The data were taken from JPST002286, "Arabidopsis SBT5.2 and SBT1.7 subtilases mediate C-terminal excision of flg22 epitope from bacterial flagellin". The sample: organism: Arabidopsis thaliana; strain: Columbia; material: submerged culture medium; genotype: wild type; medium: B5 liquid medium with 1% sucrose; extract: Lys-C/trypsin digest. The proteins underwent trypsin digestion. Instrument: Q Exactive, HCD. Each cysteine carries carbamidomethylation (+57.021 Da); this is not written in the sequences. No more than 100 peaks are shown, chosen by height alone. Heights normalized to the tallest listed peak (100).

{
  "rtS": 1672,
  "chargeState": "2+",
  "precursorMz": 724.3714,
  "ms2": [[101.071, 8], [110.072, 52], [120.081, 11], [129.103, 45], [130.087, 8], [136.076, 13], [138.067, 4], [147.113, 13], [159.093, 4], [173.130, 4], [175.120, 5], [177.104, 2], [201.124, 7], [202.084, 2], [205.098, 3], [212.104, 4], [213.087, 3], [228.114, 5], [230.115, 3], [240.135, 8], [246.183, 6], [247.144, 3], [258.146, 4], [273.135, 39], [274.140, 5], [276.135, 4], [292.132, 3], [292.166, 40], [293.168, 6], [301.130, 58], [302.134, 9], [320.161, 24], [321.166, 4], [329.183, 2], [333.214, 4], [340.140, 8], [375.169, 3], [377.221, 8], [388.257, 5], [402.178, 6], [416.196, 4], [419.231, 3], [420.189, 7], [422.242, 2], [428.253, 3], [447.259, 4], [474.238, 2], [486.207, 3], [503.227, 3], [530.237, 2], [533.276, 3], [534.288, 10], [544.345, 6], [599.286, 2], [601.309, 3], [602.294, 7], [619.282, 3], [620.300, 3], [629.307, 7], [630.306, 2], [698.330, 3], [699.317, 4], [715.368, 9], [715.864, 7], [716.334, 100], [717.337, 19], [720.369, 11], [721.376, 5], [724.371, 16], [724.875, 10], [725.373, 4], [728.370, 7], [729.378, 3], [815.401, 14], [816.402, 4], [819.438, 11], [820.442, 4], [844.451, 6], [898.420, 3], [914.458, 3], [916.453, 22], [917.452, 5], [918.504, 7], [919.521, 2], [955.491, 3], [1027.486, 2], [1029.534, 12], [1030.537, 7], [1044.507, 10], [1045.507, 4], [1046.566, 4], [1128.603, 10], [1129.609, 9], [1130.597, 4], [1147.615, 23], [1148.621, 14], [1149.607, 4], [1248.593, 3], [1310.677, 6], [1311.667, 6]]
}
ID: HYTQVVWSNSVK
How sure: near certain
Lower-ranked matches: -
Modified residues: none
Theoretical neutral mass: 1446.7256 Da
Precursor error: +1.9 ppm
Matched intensity: 51%
Bonds covered: 11 of 11
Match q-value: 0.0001
Residues the ladder does not order: none
Peak assignments:
101.07: imm Q
110.07: imm H
129.10: y(1)-H2O
130.09: y(1)-NH3
136.08: imm Y
147.11: y(1)
159.09: imm W
246.18: y(2)
273.14: a(2)
274.14: a(2) 13C
301.13: b(2)
302.13: b(2) 13C
329.18: int(TQV)
333.21: y(3)
402.18: b(3)
428.25: int(TQVV)
447.26: y(4)
530.24: b(4)
534.29: y(5)
601.31: a(5)
629.31: b(5)
630.31: b(5) 13C
715.37: precursor-H2O++
715.86: precursor-H2O++ 13C
720.37: y(6)
721.38: y(6) 13C
724.37: precursor++
724.88: precursor++ 13C
725.37: precursor++ 13C2
728.37: b(6)
729.38: b(6) 13C
819.44: y(7)
820.44: y(7) 13C
914.46: b(7)
918.50: y(8)
1029.53: y(9)-NH3
1030.54: y(9)-NH3 13C
1046.57: y(9)
1130.60: y(10)-NH3
1147.62: y(10)
1148.62: y(10) 13C
1310.68: y(11)
Further peaks fit a co-eluting peptide: ISGFQTVPSNNER, charge 2, m/z 724.86; its peaks: y(1) 175.12, b(2) 201.12, b(3) 258.15, b(5) 533.28, y(5) 619.28, y(6) 716.33, y(7) 815.40, y(8) 916.45, y(9) 1044.51, y(11) 1248.59